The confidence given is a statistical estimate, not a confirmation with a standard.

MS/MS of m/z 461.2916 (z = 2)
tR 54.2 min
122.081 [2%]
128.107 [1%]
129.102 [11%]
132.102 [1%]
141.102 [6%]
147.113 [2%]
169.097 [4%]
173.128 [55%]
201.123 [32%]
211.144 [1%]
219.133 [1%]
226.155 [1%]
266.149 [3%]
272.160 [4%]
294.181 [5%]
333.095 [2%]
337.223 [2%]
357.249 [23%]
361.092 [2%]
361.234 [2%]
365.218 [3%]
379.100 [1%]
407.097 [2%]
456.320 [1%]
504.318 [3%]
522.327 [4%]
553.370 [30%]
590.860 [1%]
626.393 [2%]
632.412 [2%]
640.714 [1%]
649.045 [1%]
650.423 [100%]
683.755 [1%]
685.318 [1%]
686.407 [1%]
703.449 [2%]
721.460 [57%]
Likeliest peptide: SIAPPVPLK
Confidence: 0.99
PTMs: none
Error: -0.9 ppm
Cleavages seen: 6 of 8
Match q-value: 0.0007
Source protein: Mitotic checkpoint serine/threonine-protein kinase BUB1 (BUB1, O43683)
Location: 381-389
Observed mass: 920.569 Da
Order not shown by the fragments: S1-I2, P7-L8
Labelled peaks:
- y1, 147.113
- y3, 357.249
- y4, 456.320
- y5, 553.370
- y6, 650.423
- y7, 721.460
- y7²⁺, 361.234
- b2, 201.123
- b3, 272.160
- y1-H2O, 129.102
- a2, 173.128
- int AP-CO, 141.102
- int AP, 169.097
- int PL, 211.144
- int APP, 266.149
- int PPV, 294.181
- int APPV, 365.218
- int PPVPL, 504.318

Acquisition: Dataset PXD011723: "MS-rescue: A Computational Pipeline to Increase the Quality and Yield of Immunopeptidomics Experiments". Taxon: Homo sapiens. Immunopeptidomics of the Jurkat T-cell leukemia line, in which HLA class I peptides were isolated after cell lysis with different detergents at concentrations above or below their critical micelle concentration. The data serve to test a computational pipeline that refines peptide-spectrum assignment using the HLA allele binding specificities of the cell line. Data were acquired on peptides that had not been treated with a protease. MS instrument: Orbitrap Fusion Lumos.